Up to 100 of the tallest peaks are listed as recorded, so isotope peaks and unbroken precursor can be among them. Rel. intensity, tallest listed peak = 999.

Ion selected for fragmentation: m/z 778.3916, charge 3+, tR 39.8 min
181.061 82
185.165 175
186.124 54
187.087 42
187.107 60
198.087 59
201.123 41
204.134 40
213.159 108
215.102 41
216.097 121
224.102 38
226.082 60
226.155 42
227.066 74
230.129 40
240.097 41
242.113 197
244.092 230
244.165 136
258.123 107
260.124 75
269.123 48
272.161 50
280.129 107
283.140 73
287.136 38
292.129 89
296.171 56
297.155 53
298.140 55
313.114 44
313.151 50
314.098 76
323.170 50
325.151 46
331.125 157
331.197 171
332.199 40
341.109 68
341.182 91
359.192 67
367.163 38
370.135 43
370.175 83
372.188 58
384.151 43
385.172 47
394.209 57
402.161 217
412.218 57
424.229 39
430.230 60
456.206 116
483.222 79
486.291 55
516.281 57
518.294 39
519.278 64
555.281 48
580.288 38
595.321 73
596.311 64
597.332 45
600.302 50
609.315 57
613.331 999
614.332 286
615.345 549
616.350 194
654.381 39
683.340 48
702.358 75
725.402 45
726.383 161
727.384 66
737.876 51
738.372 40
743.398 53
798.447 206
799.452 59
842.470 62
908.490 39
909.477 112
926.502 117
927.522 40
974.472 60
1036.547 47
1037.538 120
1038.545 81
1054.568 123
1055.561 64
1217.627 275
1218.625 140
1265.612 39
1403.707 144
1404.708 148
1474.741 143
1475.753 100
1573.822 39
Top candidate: ASQDVSTAVAWYQQK[Carbamidomethyl]PGQSPK
Reliability: fairly high
Chemical formula: C102H157N29O34
Precursor error: +3.5 ppm
Share of listed intensity explained: 62%
Bond coverage: 14 of 20
Precursor neutral mass: 2332.153 Da
Fragment annotation:
- 613.331: y_6
- 614.332: y_6 iso1
- 1217.627: y_10
- 244.092: internal QD
- 402.161: b_4
- 798.447: y_7
- 242.113: internal STA-H2O
- 331.197: y_3
- 331.125: internal SQD
- 1404.708: y_11 iso1
- 1403.707: y_11
- 1474.741: y_12
- 1218.625: y_10 iso1
- 244.165: y_2
- 1054.568: y_9
- 216.097: internal SQ
- 1037.538: y_9-NH3
- 926.502: y_8
- 909.477: y_8-NH3
- 258.123: internal AW
- 1475.753: y_12 iso1
- 292.129: internal YQ
- 1038.545: y_9-NH3 iso1
- 483.222: b_5-H2O
- 260.124: internal STA
- 702.358: y_11²⁺
- 595.321: y_6-H2O
- 283.140: internal PGQ
- 359.192: internal VSTA
- 519.278: y_9-NH3²⁺
- 596.311: y_6-NH3
- 187.107: internal VS
- 799.452: y_7 iso1
- 198.087: internal SQ-H2O
- 516.281: y_5
- 609.315: y_10²⁺
- 737.876: y_12²⁺
- 313.151: internal QSP
- 272.161: internal TAV
- 269.123: b_3-H2O
- 1036.547: y_9-H2O
- 313.114: internal SQD-H2O
- 384.151: b_4-H2O
- 226.155: y_2-H2O
- 215.102: internal DV
- 230.129: y_4²⁺
- 738.372: y_12²⁺ iso1
- 332.199: y_3 iso1
- 1573.822: y_13
- 908.490: y_8-H2O
- 287.136: b_3

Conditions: The protease here was trypsin. Data were collected with HCD fragmentation on Q Exactive.